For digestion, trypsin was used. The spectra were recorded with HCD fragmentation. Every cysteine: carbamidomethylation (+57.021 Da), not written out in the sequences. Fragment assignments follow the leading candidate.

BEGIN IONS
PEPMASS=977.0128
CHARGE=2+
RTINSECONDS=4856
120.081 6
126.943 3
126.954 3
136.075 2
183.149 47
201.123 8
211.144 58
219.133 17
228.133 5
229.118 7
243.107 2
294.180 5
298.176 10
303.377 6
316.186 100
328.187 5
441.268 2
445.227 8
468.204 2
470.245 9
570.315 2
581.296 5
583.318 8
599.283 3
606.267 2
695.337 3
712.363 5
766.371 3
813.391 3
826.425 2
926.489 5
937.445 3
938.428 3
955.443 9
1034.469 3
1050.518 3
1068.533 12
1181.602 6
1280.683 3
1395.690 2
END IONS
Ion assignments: [(183.149, "PL-CO internal"), (201.123, "y2-H2O"), (211.144, "PL internal"), (219.133, "y2"), (228.133, "b2"), (229.118, "DL internal"), (243.107, "NQ internal"), (298.176, "y3-H2O"), (316.186, "y3"), (328.187, "LVD internal"), (441.268, "DLLV internal"), (445.227, "y4"), (583.318, "b5"), (695.337, "b6-NH3"), (712.363, "b6"), (766.371, "b7-NH3"), (937.445, "b9-H2O"), (938.428, "b9-NH3"), (955.443, "b9"), (1050.518, "b10-H2O"), (1068.533, "b10"), (1181.602, "b11"), (1280.683, "b12"), (1395.690, "b13")]
Proposed sequence: LNQNLEAGDLLVDIEPLS [99%]
Modified residues: none; Elemental formula: C85H141N21O31; Backbone bonds with an ion: 11 of 17; Observed mass: 1952.011 Da